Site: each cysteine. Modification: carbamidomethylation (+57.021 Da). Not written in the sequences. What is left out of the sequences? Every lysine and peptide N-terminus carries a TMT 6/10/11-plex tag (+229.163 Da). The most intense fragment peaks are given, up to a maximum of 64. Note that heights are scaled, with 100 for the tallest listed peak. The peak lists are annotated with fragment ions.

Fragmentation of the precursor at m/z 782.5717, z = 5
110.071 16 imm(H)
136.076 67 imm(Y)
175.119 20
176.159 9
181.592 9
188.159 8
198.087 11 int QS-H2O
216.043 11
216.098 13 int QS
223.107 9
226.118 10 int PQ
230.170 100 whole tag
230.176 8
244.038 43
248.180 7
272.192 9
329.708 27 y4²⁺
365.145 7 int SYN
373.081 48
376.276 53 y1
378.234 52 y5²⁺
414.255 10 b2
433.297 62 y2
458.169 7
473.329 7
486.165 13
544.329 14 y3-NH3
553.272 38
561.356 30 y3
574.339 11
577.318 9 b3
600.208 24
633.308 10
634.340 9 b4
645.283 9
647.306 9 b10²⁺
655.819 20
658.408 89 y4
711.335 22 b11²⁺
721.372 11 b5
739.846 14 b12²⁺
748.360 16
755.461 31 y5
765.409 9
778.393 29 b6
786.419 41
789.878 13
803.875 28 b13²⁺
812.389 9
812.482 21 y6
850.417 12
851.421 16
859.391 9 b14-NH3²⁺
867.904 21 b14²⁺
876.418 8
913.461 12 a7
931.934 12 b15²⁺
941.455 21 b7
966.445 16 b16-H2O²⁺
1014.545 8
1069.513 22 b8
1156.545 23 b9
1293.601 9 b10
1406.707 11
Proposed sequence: PSYGSGYQSHQGQQQSYNQSQYSNYGPPQGK
Probability: 99%
Modified residues: only the fixed ones
Molecular formula: C164[13C]8H248N46[15N]2O57
Error: +0.7 ppm
Share of listed intensity explained: 66%
Bond coverage: 20 of 30
Source protein: Interleukin enhancer binding factor 3, 90kDa (ILF3, A0A0B8RSR5)
Residues whose order the peaks leave open: P1-S2, S16-Y25

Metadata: Organism of origin: Sus scrofa domesticus. Sample conditions: material: lung tissue; tmt mix: control and hydrogen sulfide inhalation lung samples; fraction: fraction 4. Proteins were subjected to digestion with trypsin. The peptide ions were fragmented by HCD; the mass spectrometer was Orbitrap Fusion Lumos.